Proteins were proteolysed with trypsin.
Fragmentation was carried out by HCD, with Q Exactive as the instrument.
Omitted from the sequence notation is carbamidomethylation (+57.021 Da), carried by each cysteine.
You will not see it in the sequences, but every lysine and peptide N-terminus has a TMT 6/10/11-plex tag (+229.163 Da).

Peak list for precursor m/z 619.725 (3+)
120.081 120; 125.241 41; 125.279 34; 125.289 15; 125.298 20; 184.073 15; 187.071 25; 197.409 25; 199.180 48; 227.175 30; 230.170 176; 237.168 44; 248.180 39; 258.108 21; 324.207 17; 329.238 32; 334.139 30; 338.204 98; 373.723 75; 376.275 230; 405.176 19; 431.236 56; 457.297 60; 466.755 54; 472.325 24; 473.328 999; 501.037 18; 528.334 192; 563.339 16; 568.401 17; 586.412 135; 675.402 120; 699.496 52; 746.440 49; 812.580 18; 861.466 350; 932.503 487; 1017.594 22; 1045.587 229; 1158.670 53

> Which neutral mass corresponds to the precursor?
From (m/z − 1.00728) × 3 we get 1856.153 Da.

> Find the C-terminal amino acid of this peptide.
Lysine (K)

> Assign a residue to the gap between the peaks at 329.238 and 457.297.
The gap is 128.059, which matches glutamine (Q), residue mass 128.059.

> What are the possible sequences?
VQAFADALLIIPK
ID confidence: high, 99%
Next best: none

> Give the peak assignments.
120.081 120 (imm(F)); 125.241 41 (n/a); 125.279 34 (n/a); 125.289 15 (n/a); 125.298 20 (n/a); 184.073 15 (n/a); 187.071 25 (int AD); 197.409 25 (n/a); 199.180 48 (int LL-28); 227.175 30 (int LL); 230.170 176 (cleaved tag); 237.168 44 (y2^2+); 248.180 39 (n/a); 258.108 21 (int ADA); 324.207 17 (n/a); 329.238 32 (b1); 334.139 30 (int FAD); 338.204 98 (n/a); 373.723 75 (n/a); 376.275 230 (y1); 405.176 19 (int AFAD); 431.236 56 (n/a); 457.297 60 (b2); 466.755 54 (n/a); 472.325 24 (n/a); 473.328 999 (y2); 501.037 18 (n/a); 528.334 192 (b3); 563.339 16 (n/a); 568.401 17 (y3-18); 586.412 135 (y3); 675.402 120 (b4); 699.496 52 (y4); 746.440 49 (b5); 812.580 18 (y5); 861.466 350 (b6); 932.503 487 (b7); 1017.594 22 (a8); 1045.587 229 (b8); 1158.670 53 (b9)